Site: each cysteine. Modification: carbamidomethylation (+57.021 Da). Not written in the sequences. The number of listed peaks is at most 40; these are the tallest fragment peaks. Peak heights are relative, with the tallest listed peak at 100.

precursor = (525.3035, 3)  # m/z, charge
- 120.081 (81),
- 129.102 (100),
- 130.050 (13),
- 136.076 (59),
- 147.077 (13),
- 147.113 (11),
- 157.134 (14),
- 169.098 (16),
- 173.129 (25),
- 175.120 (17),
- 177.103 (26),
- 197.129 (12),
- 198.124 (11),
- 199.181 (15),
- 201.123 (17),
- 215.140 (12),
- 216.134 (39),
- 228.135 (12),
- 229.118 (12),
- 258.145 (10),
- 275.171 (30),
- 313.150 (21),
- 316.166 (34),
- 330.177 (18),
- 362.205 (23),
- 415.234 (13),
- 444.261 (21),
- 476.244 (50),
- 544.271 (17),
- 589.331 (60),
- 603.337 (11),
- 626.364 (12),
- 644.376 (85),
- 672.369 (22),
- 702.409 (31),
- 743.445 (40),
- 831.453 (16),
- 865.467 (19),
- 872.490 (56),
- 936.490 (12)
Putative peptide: SLKPAFVEIINSKQ (99%)
Mods: none; Theoretical neutral mass: 1572.8875 Da; Explained intensity: 67%; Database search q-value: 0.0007; Species: Verticillium dahliae; Measured neutral mass: 1572.889 Da; Stretches of unproven order: S1-L2, K3-F6
Peak identities: y1 at 147.077, y2 at 275.171, y3 at 362.205, y4 at 476.244, y5 at 589.331, y6 at 702.409, y7 at 831.453, b2 at 201.123, b6 at 644.376, b7 at 743.445, b8 at 872.490, y1-NH3 at 130.050, y2-NH3 at 258.145, b6-H2O at 626.364, a2 at 173.129, PA internal at 169.098, SK-H2O internal at 198.124, SK internal at 216.134, IN internal at 228.135, VE internal at 229.118, PAF internal at 316.166, NSK internal at 330.177, PAFV internal at 415.234, KPAF internal at 444.261, imm. F at 120.081

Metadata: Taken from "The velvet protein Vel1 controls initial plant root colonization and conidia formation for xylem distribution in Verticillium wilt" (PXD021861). Derived from Verticillium dahliae JR2. Experimental condition: strain: JR2; material: mycelium; medium: potato dextrose medium; time: 72 h growth; extract: GFP-Trap affinity pull-down. Digestion of the proteins employed trypsin. The experiment used Q Exactive HF as its mass spectrometer. Note that fragments of known charge are reported as if singly charged.